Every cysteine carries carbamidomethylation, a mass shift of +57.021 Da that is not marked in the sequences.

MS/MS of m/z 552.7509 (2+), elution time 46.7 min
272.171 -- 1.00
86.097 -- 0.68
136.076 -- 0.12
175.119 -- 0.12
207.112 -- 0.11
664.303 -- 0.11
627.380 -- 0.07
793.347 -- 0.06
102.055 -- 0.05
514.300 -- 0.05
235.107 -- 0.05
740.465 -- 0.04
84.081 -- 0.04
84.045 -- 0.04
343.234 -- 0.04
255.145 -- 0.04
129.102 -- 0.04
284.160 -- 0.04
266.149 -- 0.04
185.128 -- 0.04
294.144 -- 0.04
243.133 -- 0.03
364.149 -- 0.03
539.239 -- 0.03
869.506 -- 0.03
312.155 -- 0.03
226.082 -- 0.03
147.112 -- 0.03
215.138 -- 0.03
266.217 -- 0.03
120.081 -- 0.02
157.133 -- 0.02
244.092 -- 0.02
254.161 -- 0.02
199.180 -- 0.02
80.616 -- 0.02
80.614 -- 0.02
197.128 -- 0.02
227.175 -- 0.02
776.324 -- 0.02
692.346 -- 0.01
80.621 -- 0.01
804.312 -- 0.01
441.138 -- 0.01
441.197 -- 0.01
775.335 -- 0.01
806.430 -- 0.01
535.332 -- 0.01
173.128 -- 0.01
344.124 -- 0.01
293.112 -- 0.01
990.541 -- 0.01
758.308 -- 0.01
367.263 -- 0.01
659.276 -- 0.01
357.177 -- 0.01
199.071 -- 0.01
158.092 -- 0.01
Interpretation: [Gln->pyro-Glu]-QSIENYDPR 99%
Mods: cyclisation to pyroglutamate on the N-terminus
Calculated monoisotopic mass: 1103.4884 Da
Mass error: -1.0 ppm
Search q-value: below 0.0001
Observed mass: 1103.487 Da
Order not fixed by the main ion series: Q1-S2, N5-D7
Interpreted peaks:
| m/z | ion |
|---|---|
| 84.045 | a1 |
| 86.097 | Imm-L/I |
| 102.055 | Imm-E |
| 136.076 | Imm-Y |
| 158.092 | y1-NH3 |
| 175.119 | y1 |
| 199.071 | b2 |
| 215.138 | internal-IE-CO |
| 226.082 | internal-EN-H2O |
| 243.133 | internal-IE |
| 244.092 | internal-EN |
| 254.161 | y2-H2O |
| 255.145 | y2-NH3 |
| 272.171 | y2 |
| 284.160 | a3 |
| 294.144 | b3-H2O |
| 312.155 | b3 |
| 357.177 | internal-IEN |
| 441.197 | b4 |
| 664.303 | y5 |
| 775.335 | y6-H2O |
| 776.324 | y6-NH3 |
| 793.347 | y6 |

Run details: Species: Schistosoma mansoni. Experimental condition: material: esophageal fragment of adult worm; time: adult, 45 days after mouse infection. enzyme=trypsin. The instrument in this experiment was Q Exactive HF.